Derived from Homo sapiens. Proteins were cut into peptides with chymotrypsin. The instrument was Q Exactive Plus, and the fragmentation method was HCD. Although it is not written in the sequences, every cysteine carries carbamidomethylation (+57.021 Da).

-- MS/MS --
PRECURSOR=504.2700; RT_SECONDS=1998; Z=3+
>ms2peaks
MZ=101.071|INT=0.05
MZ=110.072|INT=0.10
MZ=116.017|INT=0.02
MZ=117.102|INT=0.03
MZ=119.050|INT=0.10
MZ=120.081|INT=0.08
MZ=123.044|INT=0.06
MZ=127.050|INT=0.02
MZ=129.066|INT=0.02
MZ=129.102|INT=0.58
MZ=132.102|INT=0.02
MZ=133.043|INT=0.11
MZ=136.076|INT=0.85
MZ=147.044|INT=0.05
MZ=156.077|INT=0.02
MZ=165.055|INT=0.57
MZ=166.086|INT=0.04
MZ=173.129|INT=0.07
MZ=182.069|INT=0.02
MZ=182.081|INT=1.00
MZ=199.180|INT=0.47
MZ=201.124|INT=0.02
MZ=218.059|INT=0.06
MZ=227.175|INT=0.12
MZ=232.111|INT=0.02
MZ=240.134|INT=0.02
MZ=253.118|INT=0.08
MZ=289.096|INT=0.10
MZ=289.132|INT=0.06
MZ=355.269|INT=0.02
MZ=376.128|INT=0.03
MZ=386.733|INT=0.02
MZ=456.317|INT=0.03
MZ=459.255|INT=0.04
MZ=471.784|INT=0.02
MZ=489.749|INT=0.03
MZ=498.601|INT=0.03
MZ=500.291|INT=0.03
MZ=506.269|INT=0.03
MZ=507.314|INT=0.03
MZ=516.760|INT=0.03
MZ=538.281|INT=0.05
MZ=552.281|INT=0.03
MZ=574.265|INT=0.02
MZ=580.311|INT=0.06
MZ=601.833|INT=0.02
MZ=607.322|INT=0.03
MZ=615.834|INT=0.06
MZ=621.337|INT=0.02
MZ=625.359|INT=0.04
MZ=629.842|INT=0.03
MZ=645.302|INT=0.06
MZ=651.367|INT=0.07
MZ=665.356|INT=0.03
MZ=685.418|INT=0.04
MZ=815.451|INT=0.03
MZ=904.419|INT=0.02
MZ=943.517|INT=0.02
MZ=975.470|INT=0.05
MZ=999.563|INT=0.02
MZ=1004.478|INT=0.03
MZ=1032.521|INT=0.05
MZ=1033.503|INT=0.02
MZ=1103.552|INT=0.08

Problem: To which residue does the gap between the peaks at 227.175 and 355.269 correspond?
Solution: With a residue mass of 128.095, lysine (K) matches the gap of 128.094.

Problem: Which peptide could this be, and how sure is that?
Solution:
#1 LIKTTQKEVCGAY: 99%

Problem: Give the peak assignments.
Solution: 101.071 is imm(Q), 129.066 is GA internal, 133.043 is imm(C(cam)), 136.076 is imm(Y), 182.081 is y1, 199.180 is a2, 218.059 is CG internal, 227.175 is b2, 253.118 is y2, 289.096 is CGA internal, 355.269 is b3, 456.317 is b4, 459.255 is KTTQ internal, 471.784 is b8++, 621.337 is b11-NH3++, 629.842 is b11++, 665.356 is b12++, 685.418 is b6

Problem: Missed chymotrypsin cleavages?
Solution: No cut occurred after L1, so the count is 1.